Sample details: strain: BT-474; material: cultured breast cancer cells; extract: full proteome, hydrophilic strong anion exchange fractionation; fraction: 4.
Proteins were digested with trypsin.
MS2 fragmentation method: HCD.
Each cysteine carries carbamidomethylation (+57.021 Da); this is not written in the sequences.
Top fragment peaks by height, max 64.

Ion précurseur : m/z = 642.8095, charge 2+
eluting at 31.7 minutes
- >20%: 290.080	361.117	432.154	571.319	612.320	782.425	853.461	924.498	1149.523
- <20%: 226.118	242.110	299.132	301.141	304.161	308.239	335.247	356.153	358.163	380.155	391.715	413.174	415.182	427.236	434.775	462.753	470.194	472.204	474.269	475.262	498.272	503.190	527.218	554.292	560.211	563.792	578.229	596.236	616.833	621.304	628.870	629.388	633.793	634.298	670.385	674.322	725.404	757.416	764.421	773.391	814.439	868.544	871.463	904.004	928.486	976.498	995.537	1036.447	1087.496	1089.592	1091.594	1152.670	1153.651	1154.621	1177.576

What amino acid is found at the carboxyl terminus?
Residue: arginine (R).

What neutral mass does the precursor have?
First m/z − 1.00728, then × 2: 1283.604 Da.

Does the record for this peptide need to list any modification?
Yes. To be listed: carbamylation on the N-terminus.

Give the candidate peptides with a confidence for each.
[Carbamyl]-DMAAAGLHSNVR
Certainty: very strong, 99%
Could also be: -

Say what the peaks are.
290.080 (b2), 361.117 (b3), 391.715 (y7++), 427.236 (y8++), 432.154 (b4), 462.753 (y9++), 475.262 (y4), 498.272 (y10++), 503.190 (b5), 560.211 (b6), 563.792 (y11++), 612.320 (y5), 634.298 (precursor-NH3++), 725.404 (y6), 764.421 (y7-H2O), 782.425 (y7), 853.461 (y8), 924.498 (y9), 995.537 (y10)